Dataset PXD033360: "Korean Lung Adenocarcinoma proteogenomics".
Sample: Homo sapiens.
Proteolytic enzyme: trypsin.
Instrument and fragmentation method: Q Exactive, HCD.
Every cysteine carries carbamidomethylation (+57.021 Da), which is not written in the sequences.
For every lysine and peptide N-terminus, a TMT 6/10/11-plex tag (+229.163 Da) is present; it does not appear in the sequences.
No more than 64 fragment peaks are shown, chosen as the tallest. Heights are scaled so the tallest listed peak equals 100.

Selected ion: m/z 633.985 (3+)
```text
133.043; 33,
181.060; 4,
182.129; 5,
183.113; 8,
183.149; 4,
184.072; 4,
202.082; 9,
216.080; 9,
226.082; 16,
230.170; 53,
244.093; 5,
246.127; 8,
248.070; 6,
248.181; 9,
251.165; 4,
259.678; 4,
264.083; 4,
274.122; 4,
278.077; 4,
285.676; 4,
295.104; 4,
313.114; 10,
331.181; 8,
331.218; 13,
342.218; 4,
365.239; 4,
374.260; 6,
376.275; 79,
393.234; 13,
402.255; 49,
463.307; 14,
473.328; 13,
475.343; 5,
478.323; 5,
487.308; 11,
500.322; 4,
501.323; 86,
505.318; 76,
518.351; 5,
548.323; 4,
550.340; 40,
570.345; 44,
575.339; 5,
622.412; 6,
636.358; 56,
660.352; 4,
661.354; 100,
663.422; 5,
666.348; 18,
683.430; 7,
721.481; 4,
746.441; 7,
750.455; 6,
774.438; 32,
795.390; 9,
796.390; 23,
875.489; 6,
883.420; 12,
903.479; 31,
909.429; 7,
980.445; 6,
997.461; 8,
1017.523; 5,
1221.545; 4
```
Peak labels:
m/z 133.04: imm C(cam)
m/z 184.07: internal-NS-H2O
m/z 202.08: internal-NS
m/z 226.08: internal-EN-H2O
m/z 230.17: tag ion
m/z 244.09: internal-EN
m/z 246.13: internal-CI-CO
m/z 248.07: internal-SC
m/z 274.12: internal-CI
m/z 331.22: b1
m/z 374.26: a2
m/z 376.28: y1
m/z 402.26: b2
m/z 473.33: a3
m/z 487.31: y2-H2O
m/z 501.32: b3
m/z 505.32: y2
m/z 636.36: y3
m/z 661.35: b4
m/z 746.44: a5
m/z 774.44: b5
m/z 796.39: y4
m/z 875.49: a6
m/z 883.42: y5
m/z 903.48: b6
m/z 980.45: y6-NH3
m/z 997.46: y6
m/z 1017.52: b7
Best hit: TAVCIENSCMEK (prob. 99%)
PTMs: only the fixed ones | Chemical formula: C72[13C]8H136N18[15N]2O26S3 | Monoisotopic mass: 1898.9306 Da | Explained intensity: 72% | Bond coverage: 11 of 11 | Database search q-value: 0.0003 | Neutral mass: 1898.933 Da
Likely also present: YICENQDSISSK, charge 3, m/z 634.66; its peaks: y2 463.31, y3 550.34, y4 663.42, b3 666.35, y5 750.46, b4 795.39, b5 909.43